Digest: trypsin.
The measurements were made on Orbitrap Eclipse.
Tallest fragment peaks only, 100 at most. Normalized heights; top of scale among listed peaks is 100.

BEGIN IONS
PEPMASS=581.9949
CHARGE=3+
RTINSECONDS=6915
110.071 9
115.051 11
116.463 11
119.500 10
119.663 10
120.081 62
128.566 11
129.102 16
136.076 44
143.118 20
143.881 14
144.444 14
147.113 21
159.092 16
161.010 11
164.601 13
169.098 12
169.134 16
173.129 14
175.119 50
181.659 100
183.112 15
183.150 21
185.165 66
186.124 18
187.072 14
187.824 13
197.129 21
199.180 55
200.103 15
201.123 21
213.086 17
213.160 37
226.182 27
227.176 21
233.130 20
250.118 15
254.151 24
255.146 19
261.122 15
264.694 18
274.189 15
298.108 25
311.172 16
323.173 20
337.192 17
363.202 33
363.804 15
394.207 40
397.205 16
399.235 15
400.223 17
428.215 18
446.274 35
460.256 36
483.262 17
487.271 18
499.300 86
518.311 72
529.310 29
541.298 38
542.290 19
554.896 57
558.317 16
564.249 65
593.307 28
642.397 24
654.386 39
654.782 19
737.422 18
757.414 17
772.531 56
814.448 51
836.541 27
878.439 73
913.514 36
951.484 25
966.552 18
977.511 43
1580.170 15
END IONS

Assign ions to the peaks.
| m/z | ion |
|---|---|
| 175.12 | y1 |
| 274.19 | y2 |
| 446.27 | y4 |
| 593.31 | y5 |
| 878.44 | y8 |
| 977.51 | y9 |
| 227.18 | b2 |
| 654.39 | b7 |
| 529.31 | y5-CH4SO |
| 642.40 | y6-CH4SO |
| 814.45 | y8-CH4SO |
| 913.51 | y9-CH4SO |
| 199.18 | a2 |

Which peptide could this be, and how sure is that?
* LLGIDAAIVGDLM[Oxidation]ATVR - firm, 99%

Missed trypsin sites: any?
None.

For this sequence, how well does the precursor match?
Computed m/z 581.9940, giving +1.6 ppm error.

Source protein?
Alanine--tRNA ligase (alaS, P9WFW7), residues 321 to 337.